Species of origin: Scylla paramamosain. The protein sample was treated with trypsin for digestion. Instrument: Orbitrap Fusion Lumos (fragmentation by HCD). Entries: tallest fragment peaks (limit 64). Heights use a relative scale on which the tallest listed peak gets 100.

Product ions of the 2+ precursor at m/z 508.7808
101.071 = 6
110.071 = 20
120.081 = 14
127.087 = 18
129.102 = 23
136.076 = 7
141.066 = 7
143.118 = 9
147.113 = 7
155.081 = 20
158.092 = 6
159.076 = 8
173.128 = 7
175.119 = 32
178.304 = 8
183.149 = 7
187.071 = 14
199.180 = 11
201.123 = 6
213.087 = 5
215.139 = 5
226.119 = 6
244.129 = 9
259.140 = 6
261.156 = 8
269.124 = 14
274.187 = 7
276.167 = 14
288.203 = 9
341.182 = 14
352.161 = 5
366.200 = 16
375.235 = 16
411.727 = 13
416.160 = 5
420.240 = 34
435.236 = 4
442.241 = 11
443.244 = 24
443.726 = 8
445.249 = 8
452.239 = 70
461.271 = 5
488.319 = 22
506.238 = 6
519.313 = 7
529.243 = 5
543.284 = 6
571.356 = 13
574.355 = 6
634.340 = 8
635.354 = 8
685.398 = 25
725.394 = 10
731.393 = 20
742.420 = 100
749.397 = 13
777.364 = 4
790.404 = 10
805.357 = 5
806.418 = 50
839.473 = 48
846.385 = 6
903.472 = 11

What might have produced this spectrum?
IPGNM(ox)LVTR
Confidence: 0.99

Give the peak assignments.
175.119 y1
276.167 y2
375.235 y3
488.319 y4
635.354 y5
749.397 y6
806.418 y7
903.472 y8
452.239 y8(2+)
529.243 b5
158.092 y1-17
259.140 y2-17
571.356 y5-64
685.398 y6-64
731.393 y6-18
366.200 y6-18(2+)
742.420 y7-64
839.473 y8-64
420.240 y8-64(2+)
443.726 y8-17(2+)
183.149 a2
269.124 internal-PGN
416.160 internal-PGNM(ox)

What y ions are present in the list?
y1, y2, y3, y4, y5, y6, y7 and y8.

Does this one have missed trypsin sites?
It has none.

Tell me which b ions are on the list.
b5.